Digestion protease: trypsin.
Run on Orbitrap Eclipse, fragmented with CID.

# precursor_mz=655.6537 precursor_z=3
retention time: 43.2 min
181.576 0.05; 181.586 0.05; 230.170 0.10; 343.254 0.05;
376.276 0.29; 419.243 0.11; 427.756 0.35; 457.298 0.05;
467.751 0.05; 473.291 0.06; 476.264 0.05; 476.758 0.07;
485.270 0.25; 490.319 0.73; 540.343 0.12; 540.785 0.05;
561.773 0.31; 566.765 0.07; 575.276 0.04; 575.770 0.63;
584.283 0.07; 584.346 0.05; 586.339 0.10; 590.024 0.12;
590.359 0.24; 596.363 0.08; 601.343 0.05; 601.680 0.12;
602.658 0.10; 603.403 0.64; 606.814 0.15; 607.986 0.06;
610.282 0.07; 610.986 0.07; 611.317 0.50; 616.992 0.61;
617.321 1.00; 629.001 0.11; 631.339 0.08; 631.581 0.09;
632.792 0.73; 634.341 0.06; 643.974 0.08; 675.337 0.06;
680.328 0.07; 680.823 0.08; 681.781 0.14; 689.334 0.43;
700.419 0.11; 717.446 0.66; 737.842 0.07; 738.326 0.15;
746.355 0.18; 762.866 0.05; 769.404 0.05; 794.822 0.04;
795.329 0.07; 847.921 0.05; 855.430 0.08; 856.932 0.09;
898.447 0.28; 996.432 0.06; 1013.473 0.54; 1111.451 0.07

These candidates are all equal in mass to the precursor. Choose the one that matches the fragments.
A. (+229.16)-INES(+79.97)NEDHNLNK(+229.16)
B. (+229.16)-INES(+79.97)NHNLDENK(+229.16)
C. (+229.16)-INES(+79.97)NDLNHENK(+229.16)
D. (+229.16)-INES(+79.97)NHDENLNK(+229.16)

A. Match counts for b and y ions: 14 for A, 8 for B, 8 for C and 11 for D.

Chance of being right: 0.99
Ions assigned: 230.170 cleaved tag, 343.254 b1+, 376.276 y1+, 419.243 y5-NH3++, 427.756 y5++, 457.298 b2+, 473.291 y2-NH3+, 476.264 y6-H2O++, 476.758 y6-NH3++, 485.270 y6++, 490.319 y2+, 540.785 y7-H2O++, 575.770 b8-H3PO4++, 586.339 b3+, 603.403 y3+, 606.814 y8++, 632.792 b9-H3PO4++, 681.781 b9++, 689.334 b10-H3PO4++, 700.419 y4-NH3+, 717.446 y4+, 738.326 b10++, 746.355 b11-H3PO4++, 762.866 y11-H3PO4++, 769.404 b5-H3PO4+, 898.447 b6-H3PO4+, 996.432 b6+, 1013.473 b7-H3PO4+, 1111.451 b7+